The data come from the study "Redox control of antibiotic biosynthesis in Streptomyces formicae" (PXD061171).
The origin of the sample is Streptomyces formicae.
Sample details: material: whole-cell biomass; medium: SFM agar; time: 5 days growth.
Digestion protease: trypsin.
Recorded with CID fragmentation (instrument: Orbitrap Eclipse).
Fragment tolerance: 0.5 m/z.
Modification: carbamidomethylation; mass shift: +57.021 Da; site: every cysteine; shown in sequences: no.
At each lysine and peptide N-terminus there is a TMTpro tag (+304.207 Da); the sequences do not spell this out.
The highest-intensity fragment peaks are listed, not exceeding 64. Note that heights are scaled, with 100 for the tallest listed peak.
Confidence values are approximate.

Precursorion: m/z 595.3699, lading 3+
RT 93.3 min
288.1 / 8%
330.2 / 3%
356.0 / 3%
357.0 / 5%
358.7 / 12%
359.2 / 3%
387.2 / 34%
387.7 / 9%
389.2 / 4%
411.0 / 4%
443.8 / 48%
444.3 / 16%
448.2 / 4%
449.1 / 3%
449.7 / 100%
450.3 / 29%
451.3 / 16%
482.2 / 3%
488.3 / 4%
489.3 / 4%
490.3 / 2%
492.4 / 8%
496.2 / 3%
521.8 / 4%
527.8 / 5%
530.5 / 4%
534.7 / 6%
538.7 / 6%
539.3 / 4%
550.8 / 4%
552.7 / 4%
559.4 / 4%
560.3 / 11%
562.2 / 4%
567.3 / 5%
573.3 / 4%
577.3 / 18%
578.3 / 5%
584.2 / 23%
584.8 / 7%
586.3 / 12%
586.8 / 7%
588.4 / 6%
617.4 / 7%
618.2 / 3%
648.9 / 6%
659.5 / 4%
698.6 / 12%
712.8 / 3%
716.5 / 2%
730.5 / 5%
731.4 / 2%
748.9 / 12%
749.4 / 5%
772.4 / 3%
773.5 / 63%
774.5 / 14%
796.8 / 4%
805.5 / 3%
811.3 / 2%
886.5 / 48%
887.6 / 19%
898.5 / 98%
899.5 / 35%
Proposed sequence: ALVAGGLPAIEVTLR
Assignment confidence: very strong
Next best: none
PTMs: only the fixed ones
Chemical formula: C75[13C]7H143N19[15N]2O22
Monoisotopic mass: 1783.0892 Da
Error: -0.7 ppm
Cleavages seen: 10 of 14
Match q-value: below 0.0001
Fragment assignments:
m/z 449.7: y8(2+)
m/z 898.5: y8
m/z 773.5: b6
m/z 443.8: b7(2+)
m/z 886.5: b7
m/z 899.5: y8 iso1
m/z 387.2: b6(2+)
m/z 584.2: b10(2+)
m/z 887.6: b7 iso1
m/z 774.5: b6 iso1
m/z 748.9: b13(2+)
m/z 358.7: b5(2+)
m/z 698.6: b12(2+)
m/z 560.3: a3
m/z 288.1: y2
m/z 617.4: y5
m/z 588.4: b3
m/z 730.5: y6
m/z 488.3: y4
m/z 389.2: y3
m/z 659.5: b4
m/z 618.2: y5 iso1
m/z 716.5: b5
m/z 731.4: y6 iso1